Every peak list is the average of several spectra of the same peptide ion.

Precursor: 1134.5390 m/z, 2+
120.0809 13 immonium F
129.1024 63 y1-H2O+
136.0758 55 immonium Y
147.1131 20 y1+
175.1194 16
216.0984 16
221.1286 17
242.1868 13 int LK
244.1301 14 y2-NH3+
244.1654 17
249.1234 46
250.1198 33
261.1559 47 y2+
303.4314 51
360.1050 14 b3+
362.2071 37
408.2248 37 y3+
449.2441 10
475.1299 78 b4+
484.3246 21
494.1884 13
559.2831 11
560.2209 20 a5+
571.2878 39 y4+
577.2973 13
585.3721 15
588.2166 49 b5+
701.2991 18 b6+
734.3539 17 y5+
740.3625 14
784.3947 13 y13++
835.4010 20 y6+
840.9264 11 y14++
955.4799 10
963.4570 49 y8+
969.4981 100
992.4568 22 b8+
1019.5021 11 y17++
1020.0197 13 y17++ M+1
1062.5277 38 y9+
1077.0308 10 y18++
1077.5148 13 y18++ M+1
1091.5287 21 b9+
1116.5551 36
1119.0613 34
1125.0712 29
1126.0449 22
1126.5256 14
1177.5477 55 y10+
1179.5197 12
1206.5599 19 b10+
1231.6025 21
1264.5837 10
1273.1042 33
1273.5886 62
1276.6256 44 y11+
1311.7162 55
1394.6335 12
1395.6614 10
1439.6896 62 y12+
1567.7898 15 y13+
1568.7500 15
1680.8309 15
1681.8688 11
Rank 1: DDEDILKYVDVGATYYFNK - high, 99%
Formula: C104H150N22O35
From protein: Outer membrane porin C (ompC, P06996)
Stretches of unproven order: G12-A13

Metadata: Species sampled: Escherichia coli. Dissociation method: HCD.